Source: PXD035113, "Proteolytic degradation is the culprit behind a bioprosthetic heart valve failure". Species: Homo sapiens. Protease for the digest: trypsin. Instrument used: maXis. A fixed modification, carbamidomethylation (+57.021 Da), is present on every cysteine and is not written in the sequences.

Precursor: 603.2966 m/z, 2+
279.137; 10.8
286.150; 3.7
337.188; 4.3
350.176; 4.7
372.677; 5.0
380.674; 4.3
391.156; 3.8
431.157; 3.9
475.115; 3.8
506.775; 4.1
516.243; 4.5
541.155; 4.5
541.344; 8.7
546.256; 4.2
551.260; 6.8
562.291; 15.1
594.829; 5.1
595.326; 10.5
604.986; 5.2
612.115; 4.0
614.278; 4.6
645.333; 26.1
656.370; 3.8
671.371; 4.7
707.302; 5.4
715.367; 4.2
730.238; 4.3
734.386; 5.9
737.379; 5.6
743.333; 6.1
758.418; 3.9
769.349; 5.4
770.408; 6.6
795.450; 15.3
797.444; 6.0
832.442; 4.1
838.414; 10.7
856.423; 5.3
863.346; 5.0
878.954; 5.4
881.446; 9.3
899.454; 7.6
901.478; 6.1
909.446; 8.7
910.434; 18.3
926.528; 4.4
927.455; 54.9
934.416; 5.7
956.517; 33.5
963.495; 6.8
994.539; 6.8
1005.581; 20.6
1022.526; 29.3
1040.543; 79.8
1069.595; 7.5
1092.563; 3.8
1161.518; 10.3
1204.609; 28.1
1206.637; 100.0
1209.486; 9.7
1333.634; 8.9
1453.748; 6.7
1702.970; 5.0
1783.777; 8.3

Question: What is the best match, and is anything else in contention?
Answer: ENLDRDIALM(+15.99) - very strong, 99%

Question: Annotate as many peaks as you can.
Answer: y2 +LM(+15.99) = 279.137, y3 +A = 350.176, y6 +RDI = 734.386, b6 = 743.333, b7 +I = 856.423, b8 +A = 927.455, b9 +L = 1040.543, b7-H2O = 838.414, b8-H2O = 909.446, b8-NH3 = 910.434, b9-H2O = 1022.526, a8 = 899.454

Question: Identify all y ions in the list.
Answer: y2, y3 and y6.

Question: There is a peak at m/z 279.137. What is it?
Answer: That peak, m/z 279.137, is y2: the last 2 residues (LM), charge 1+.

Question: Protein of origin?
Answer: Prothrombin (F2, P00734), residues 457 to 466.

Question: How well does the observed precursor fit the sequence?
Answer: Taking 603.2952 as the calculated m/z, the error equals +2.4 ppm.